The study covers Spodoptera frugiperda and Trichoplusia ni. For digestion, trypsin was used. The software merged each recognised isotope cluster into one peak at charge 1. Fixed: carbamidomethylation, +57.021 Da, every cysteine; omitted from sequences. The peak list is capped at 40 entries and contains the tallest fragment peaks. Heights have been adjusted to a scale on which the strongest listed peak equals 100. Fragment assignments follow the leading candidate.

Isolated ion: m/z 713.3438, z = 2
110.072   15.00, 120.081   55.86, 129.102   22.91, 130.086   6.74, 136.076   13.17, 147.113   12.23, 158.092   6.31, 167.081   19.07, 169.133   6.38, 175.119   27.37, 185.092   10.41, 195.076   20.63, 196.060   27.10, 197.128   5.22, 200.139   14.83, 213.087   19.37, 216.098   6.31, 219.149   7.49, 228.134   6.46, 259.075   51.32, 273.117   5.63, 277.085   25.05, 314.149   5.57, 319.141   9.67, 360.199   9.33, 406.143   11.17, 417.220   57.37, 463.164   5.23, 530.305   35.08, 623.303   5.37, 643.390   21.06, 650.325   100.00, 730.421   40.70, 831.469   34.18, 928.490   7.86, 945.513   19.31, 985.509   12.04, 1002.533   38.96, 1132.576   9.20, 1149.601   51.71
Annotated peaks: 175.12 y1, 360.20 y4, 417.22 y5, 530.31 y6, 643.39 y7, 730.42 y8, 831.47 y9, 945.51 y10, 1002.53 y11, 1149.60 y12, 277.09 b2, 158.09 y1-NH3, 928.49 y10-NH3, 985.51 y11-NH3, 1132.58 y12-NH3, 213.09 b2-CH4SO, 259.08 b2-H2O, 406.14 b3-H2O, 463.16 b4-H2O, 216.10 internal-NT, 228.13 internal-LGG, 273.12 internal-GNT, 319.14 internal-FGN, 120.08 F immonium
Candidate peptides:
1. EM[Oxidation]FGNTSLLGGGAR (0.99)
Molecular formula: C59H96N18O21S; Calculated monoisotopic mass: 1424.6718 Da; Precursor mass error: +0.9 ppm; Matched intensity: 66%; Backbone bonds with an ion: 10 of 13; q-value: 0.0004; Measured neutral mass: 1424.673 Da